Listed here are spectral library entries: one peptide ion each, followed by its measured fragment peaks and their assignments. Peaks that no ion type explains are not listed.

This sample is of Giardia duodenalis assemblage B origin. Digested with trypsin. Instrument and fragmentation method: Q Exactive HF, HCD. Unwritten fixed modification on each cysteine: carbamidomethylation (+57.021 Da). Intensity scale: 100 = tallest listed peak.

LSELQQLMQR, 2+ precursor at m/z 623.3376
mz[86.10] = 100 "immonium L/I"
mz[101.07] = 11 "immonium Q"
mz[102.06] = 14 "immonium E"
mz[104.05] = 6 "immonium M"
mz[173.13] = 17 "a2"
mz[175.12] = 24 "y1"
mz[183.11] = 16 "b2-H2O"
mz[199.07] = 6 "int. SE-H2O"
mz[201.12] = 20 "b2"
mz[215.14] = 11 "int. EL-CO"
mz[217.08] = 8 "int. SE"
mz[242.15] = 8 "int. LQ"
mz[243.13] = 4 "int. EL"
mz[286.15] = 4 "y2-NH3"
mz[303.18] = 10 "y2"
mz[312.15] = 25 "b3-H2O"
mz[330.17] = 15 "b3"
mz[434.22] = 16 "y3"
mz[547.30] = 13 "y4"
mz[658.34] = 4 "y5-NH3"
mz[675.36] = 28 "y5"
mz[786.40] = 5 "y6-NH3"
mz[803.42] = 30 "y6"
mz[916.50] = 13 "y7"
mz[1045.54] = 10 "y8"
mz[1132.58] = 8 "y9"
Chance of being right: 99%

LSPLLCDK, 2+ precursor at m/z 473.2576
mz[70.07] = 59 "immonium P"
mz[84.08] = 10 "immonium K-NH3"
mz[86.10] = 100 "immonium L/I"
mz[88.04] = 2 "immonium D"
mz[129.10] = 11 "y1-H2O"
mz[130.09] = 7 "y1-NH3"
mz[133.04] = 4 "immonium C(cam)"
mz[147.11] = 13 "y1"
mz[157.10] = 3 "int. SP-CO"
mz[173.13] = 38 "a2"
mz[183.15] = 31 "int. PL-CO"
mz[185.09] = 3 "int. SP"
mz[201.12] = 22 "b2"
mz[211.14] = 20 "int. PL"
mz[262.14] = 6 "y2"
mz[324.23] = 4 "int. PLL"
mz[373.20] = 86 "y6 2+"
mz[389.15] = 4 "int. LCD"
mz[404.16] = 3 "y3-H2O"
mz[422.17] = 22 "y3"
mz[484.26] = 4 "int. PLLC"
mz[535.25] = 49 "y4"
mz[648.34] = 36 "y5"
mz[745.39] = 42 "y6"
mz[832.42] = 4 "y7"
Chance of being right: 99%

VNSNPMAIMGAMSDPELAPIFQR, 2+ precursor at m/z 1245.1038
mz[175.12] = 8 "y1"
mz[183.15] = 4 "int. PI-CO"
mz[211.14] = 5 "int. PI"
mz[212.10] = 5 "int. NP"
mz[214.12] = 5 "b2"
mz[229.10] = 4 "int. PM"
mz[300.14] = 12 "int. PMA"
mz[303.18] = 4 "y2"
mz[340.19] = 4 "int. PEL"
mz[397.19] = 3 "b4-H2O"
mz[413.22] = 9 "int. PMAI"
mz[415.19] = 4 "b4"
mz[450.25] = 7 "y3"
mz[544.26] = 4 "int. PMAIM"
mz[660.38] = 46 "y5"
mz[696.32] = 4 "b7-H2O"
mz[697.30] = 9 "b7-NH3"
mz[714.32] = 8 "b7"
mz[731.42] = 14 "y6"
mz[810.38] = 8 "b8-NH3"
mz[827.41] = 7 "b8"
mz[844.50] = 6 "y7"
mz[1070.60] = 100 "y9"
mz[1272.66] = 22 "y11"
mz[1403.69] = 21 "y12"
mz[1474.74] = 9 "y13"
mz[1531.76] = 44 "y14"
mz[1662.79] = 46 "y15"
mz[1775.89] = 19 "y16"
mz[1846.94] = 9 "y17"
mz[2075.00] = 3 "y19"
Chance of being right: 99%

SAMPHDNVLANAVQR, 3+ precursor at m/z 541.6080
mz[131.08] = 28 "a2"
mz[157.13] = 6 "int. LA-CO"
mz[158.09] = 6 "y1-NH3"
mz[159.08] = 21 "b2"
mz[175.12] = 34 "y1"
mz[185.13] = 8 "int. LA"
mz[186.09] = 12 "int. AN"
mz[228.13] = 6 "int. VQ"
mz[235.12] = 16 "int. PH"
mz[253.09] = 7 "int. HD"
mz[257.13] = 6 "int. ANA"
mz[286.15] = 13 "y2-NH3"
mz[303.18] = 23 "y2"
mz[350.14] = 8 "int. PHD"
mz[402.25] = 28 "y3"
mz[464.19] = 12 "int. PHDN"
mz[473.28] = 28 "y4"
mz[524.23] = 7 "b5"
mz[563.26] = 20 "int. PHDNV"
mz[570.30] = 7 "y5-NH3"
mz[587.33] = 69 "y5"
mz[618.83] = 9 "y11 2+"
mz[639.26] = 6 "b6"
mz[641.33] = 16 "y6-NH3"
mz[658.36] = 100 "y6"
mz[771.45] = 26 "y7"
mz[835.34] = 8 "b8-NH3"
mz[852.37] = 50 "b8"
mz[965.45] = 10 "b9"
mz[984.56] = 5 "y9"
mz[1099.59] = 6 "y10"
Chance of being right: 99%